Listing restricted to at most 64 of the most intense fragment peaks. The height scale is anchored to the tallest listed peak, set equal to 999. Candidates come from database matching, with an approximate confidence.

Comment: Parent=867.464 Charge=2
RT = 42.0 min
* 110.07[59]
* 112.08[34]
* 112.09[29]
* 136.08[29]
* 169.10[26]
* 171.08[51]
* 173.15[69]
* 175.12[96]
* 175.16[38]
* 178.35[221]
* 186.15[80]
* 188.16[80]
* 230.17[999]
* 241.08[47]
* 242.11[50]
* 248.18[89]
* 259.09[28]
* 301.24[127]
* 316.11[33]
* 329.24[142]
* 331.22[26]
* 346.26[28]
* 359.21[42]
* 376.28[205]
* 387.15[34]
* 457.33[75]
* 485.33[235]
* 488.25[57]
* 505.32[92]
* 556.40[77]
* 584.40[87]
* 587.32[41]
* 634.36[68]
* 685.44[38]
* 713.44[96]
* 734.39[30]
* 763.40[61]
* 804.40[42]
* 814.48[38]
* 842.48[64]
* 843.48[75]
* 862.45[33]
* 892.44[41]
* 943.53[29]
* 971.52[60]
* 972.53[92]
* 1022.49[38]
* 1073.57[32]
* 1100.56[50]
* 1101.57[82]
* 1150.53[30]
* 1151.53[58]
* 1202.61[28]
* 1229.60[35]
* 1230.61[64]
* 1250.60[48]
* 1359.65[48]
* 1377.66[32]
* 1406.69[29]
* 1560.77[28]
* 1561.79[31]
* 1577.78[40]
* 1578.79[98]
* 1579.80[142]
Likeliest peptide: [TMT6plex]-ILQEEEEEEK[TMT6plex]
Certainty: near certain, 99%
Mods: a TMT 6/10/11-plex tag on the N-terminus and a TMT 6/10/11-plex tag on K10
Elemental formula: C69[13C]8H126N14[15N]2O28
Explained intensity: 41%
Backbone bonds with an ion: 7 of 9
From protein: Coiled-coil domain-containing protein 43 (CCDC43, Q96MW1)
Species: Homo sapiens
Order taken from the database: I1-Q3
Peaks accounted for: [(230.17, "cleaved tag"), (376.28, "y(1)+"), (505.32, "y(2)+"), (556.40, "a(3)+"), (584.40, "b(3)+"), (634.36, "y(3)+"), (685.44, "a(4)+"), (713.44, "b(4)+"), (763.40, "y(4)+"), (814.48, "a(5)+"), (842.48, "b(5)+"), (892.44, "y(5)+"), (943.53, "a(6)+"), (971.52, "b(6)+"), (1100.56, "b(7)+"), (1150.53, "y(7)+"), (1229.60, "b(8)+")]

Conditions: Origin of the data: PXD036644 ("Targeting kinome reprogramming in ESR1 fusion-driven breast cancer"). Species in the dataset: Homo sapiens and Mus musculus. Protease used: trypsin. Note that the data were acquired on LTQ Orbitrap with HCD fragmentation.